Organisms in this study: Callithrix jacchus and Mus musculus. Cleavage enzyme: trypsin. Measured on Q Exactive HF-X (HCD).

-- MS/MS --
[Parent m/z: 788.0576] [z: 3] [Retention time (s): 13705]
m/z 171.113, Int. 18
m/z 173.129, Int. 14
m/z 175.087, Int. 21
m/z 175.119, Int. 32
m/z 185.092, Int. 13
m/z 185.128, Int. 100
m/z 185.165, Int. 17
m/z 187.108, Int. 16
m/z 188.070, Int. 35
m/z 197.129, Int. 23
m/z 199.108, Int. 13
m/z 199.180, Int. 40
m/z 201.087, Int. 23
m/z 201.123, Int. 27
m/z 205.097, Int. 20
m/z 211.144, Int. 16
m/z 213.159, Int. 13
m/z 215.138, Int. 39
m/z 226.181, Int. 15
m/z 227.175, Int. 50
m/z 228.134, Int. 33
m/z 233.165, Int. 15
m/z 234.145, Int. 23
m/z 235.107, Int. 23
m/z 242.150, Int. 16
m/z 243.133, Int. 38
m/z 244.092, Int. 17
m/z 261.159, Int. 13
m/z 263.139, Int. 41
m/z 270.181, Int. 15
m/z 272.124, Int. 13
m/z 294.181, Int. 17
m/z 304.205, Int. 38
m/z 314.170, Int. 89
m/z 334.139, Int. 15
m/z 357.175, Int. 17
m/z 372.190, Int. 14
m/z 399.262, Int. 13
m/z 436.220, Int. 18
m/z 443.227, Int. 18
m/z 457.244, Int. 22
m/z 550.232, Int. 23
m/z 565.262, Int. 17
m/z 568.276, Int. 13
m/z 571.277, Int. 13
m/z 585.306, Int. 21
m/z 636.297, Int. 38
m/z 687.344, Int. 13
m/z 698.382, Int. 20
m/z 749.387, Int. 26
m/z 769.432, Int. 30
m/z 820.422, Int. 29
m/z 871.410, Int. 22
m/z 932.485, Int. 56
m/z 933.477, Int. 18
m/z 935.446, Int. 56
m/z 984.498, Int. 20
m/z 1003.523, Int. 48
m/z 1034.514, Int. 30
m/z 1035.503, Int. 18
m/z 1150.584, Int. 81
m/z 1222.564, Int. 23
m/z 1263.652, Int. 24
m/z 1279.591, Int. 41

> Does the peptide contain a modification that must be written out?
Negative.

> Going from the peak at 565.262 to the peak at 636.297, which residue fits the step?
The gap amounts to 71.035; the matching residue is alanine (A) at residue mass 71.037.

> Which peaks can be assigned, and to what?
234.145 (y2+); 436.220 (y4+); 565.262 (y5+); 636.297 (y6+); 749.387 (y7+); 820.422 (y8+); 935.446 (y9+); 1034.514 (y10+); 1222.564 (y12+); 1279.591 (y13+); 228.134 (b2+); 357.175 (b3+); 871.410 (b9+); 984.498 (b10+); 568.276 (b6-H2O+); 270.181 (internal-VGL); 272.124 (internal-EAA); 314.170 (internal-IAE)

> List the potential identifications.
LNEAASEVGLVGGMVDAIAEAMSK [0.99]